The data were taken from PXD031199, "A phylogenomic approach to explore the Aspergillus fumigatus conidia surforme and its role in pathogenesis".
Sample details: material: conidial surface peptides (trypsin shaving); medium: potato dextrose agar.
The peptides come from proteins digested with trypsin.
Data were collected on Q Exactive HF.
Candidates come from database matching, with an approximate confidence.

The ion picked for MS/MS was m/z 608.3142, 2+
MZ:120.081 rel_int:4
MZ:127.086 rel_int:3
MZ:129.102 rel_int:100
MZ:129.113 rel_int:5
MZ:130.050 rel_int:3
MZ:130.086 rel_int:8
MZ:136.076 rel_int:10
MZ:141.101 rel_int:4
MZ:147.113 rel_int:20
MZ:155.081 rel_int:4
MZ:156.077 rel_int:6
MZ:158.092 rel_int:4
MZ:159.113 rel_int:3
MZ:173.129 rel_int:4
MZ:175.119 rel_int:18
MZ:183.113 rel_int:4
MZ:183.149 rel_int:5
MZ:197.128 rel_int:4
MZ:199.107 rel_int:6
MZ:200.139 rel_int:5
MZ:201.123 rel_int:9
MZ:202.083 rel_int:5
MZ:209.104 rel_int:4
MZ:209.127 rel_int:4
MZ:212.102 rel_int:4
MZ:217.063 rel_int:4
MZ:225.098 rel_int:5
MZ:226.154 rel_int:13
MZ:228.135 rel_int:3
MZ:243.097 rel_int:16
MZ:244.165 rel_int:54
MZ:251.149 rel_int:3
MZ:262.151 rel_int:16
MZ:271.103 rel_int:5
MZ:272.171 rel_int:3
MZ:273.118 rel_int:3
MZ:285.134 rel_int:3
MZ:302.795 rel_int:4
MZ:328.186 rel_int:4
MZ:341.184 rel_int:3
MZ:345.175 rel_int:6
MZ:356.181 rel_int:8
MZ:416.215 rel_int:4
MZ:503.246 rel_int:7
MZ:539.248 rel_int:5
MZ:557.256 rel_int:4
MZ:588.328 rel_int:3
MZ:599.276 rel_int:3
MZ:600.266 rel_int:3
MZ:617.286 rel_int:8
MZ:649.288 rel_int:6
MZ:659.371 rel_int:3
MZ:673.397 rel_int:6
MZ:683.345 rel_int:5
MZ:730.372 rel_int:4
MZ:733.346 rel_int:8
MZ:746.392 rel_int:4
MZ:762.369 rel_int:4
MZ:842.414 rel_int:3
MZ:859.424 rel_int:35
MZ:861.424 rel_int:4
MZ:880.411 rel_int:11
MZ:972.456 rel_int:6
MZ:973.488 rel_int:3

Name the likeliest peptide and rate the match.
1) [+42.0106]-AELNSAKTDPK (confident, 99%)

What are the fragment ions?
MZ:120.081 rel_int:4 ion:?
MZ:127.086 rel_int:3 ion:?
MZ:129.102 rel_int:100 ion:y1-H2O
MZ:129.113 rel_int:5 ion:?
MZ:130.050 rel_int:3 ion:?
MZ:130.086 rel_int:8 ion:y1-NH3
MZ:136.076 rel_int:10 ion:?
MZ:141.101 rel_int:4 ion:?
MZ:147.113 rel_int:20 ion:y1
MZ:155.081 rel_int:4 ion:?
MZ:156.077 rel_int:6 ion:?
MZ:158.092 rel_int:4 ion:?
MZ:159.113 rel_int:3 ion:?
MZ:173.129 rel_int:4 ion:?
MZ:175.119 rel_int:18 ion:?
MZ:183.113 rel_int:4 ion:?
MZ:183.149 rel_int:5 ion:?
MZ:197.128 rel_int:4 ion:?
MZ:199.107 rel_int:6 ion:?
MZ:200.139 rel_int:5 ion:?
MZ:201.123 rel_int:9 ion:?
MZ:202.083 rel_int:5 ion:?
MZ:209.104 rel_int:4 ion:?
MZ:209.127 rel_int:4 ion:?
MZ:212.102 rel_int:4 ion:?
MZ:217.063 rel_int:4 ion:?
MZ:225.098 rel_int:5 ion:?
MZ:226.154 rel_int:13 ion:y2-H2O
MZ:228.135 rel_int:3 ion:?
MZ:243.097 rel_int:16 ion:b2
MZ:244.165 rel_int:54 ion:y2
MZ:251.149 rel_int:3 ion:?
MZ:262.151 rel_int:16 ion:?
MZ:271.103 rel_int:5 ion:?
MZ:272.171 rel_int:3 ion:?
MZ:273.118 rel_int:3 ion:int(NSA)
MZ:285.134 rel_int:3 ion:?
MZ:302.795 rel_int:4 ion:?
MZ:328.186 rel_int:4 ion:a3
MZ:341.184 rel_int:3 ion:y3-H2O
MZ:345.175 rel_int:6 ion:int(KTD)
MZ:356.181 rel_int:8 ion:b3
MZ:416.215 rel_int:4 ion:int(AKTD)
MZ:503.246 rel_int:7 ion:?
MZ:539.248 rel_int:5 ion:b5-H2O
MZ:557.256 rel_int:4 ion:b5
MZ:588.328 rel_int:3 ion:?
MZ:599.276 rel_int:3 ion:?
MZ:600.266 rel_int:3 ion:?
MZ:617.286 rel_int:8 ion:?
MZ:649.288 rel_int:6 ion:?
MZ:659.371 rel_int:3 ion:y6
MZ:673.397 rel_int:6 ion:?
MZ:683.345 rel_int:5 ion:?
MZ:730.372 rel_int:4 ion:?
MZ:733.346 rel_int:8 ion:?
MZ:746.392 rel_int:4 ion:?
MZ:762.369 rel_int:4 ion:?
MZ:842.414 rel_int:3 ion:?
MZ:859.424 rel_int:35 ion:?
MZ:861.424 rel_int:4 ion:?
MZ:880.411 rel_int:11 ion:?
MZ:972.456 rel_int:6 ion:b9
MZ:973.488 rel_int:3 ion:?

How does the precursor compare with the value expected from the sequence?
Theoretical m/z = 608.3144, thus error = -0.4 ppm.

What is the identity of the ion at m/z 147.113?
mz=147.113; ion=y1; description=the last residue (K), charge 1+

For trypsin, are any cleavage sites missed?
missed=1; after K7.

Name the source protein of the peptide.
Tetratricopeptide SHNi-TPR domain-containing protein (ALT_4276, A0AAN5YHC4, Aspergillus lentulus), residues 2 to 12.